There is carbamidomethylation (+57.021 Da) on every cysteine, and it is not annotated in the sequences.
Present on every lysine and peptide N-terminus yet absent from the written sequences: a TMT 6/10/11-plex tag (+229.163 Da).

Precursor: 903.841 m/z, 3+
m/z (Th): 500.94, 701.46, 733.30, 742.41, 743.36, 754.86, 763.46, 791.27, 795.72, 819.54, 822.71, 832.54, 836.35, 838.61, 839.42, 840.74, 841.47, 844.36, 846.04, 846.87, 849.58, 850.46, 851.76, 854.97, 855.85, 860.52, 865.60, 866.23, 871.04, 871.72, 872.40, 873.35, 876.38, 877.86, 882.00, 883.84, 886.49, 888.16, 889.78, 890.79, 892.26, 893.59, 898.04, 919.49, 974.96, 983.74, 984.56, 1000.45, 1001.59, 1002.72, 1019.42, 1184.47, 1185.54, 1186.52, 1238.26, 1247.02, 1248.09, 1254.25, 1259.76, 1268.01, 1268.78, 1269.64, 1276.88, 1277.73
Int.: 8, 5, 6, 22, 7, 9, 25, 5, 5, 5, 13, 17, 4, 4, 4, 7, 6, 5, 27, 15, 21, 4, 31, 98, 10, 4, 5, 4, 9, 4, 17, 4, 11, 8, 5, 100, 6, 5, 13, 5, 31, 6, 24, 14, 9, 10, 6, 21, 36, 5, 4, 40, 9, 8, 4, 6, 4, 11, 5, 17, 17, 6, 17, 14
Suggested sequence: KREEAPSLRP(+15.99)APPPISGGGYR 0.20 or KREEAPSLRPAPPP(+15.99)ISGGGYR 0.05
The fragments leave the site open.
Observed mass: 2708.501 Da
Peak identities for the first candidate: 854.97 y17++, 1184.47 y12+, 1001.59 b4+, 846.04 y17-H2O++ or b20+++, 763.46 b9++, 898.04 parent-H2O+++, 1000.45 y10+, 872.40 b3+, 1268.01 b20++, 919.49 y18++, 974.96 y19-H2O++, 1185.54 y12+ 13C, 1002.72 b4+ 13C, 819.54 y16++, 873.35 b3+ 13C

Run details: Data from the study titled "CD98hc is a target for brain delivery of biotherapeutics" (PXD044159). Sampled organism(s): Homo sapiens. Cleavage enzyme: trypsin. The instrument in this experiment was Orbitrap Fusion; ions were fragmented by CID. Fragments were measured at unit resolution, so match them within 0.5 m/z.